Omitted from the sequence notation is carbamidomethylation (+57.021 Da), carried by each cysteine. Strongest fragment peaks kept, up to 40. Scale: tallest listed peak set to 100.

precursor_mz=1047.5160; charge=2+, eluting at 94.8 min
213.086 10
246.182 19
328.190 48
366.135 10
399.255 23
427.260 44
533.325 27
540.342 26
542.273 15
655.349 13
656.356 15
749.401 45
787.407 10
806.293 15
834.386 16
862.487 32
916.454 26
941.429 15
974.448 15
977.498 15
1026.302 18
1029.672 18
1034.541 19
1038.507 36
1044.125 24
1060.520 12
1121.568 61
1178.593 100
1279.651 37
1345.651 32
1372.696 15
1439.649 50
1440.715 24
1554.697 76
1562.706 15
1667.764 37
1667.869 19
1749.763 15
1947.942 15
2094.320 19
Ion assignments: 246.182 y2, 328.190 b3, 427.260 b4, 533.325 y5, 540.342 b5, 749.401 y7, 834.386 y16²⁺, 862.487 y8, 916.454 b8, 941.429 y18²⁺, 977.498 y9, 1034.541 y10, 1038.507 prec-H2O²⁺, 1121.568 y11, 1178.593 y12, 1279.651 y13, 1345.651 b13, 1439.649 y14, 1554.697 y15, 1667.764 y16, 1749.763 b17, 1947.942 b19
Candidate: VLDVIDCTGSGDIDTSTVVK
Match probability: 99%
Chemical formula: C87H148N22O35S; Monoisotopic mass: 2093.0198 Da; Precursor mass error: -1.1 ppm; Matched intensity: 73%; Backbone bonds with an ion: 16 of 19; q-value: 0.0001; Neutral mass: 2093.017 Da; Order not fixed by the main ion series: V1-L2, D14-T15, S16-T17

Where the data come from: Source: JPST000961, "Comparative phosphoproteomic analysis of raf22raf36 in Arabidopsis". Biological source: Arabidopsis thaliana. The proteins had been digested by trypsin. Spectrometer: TripleTOF 5600.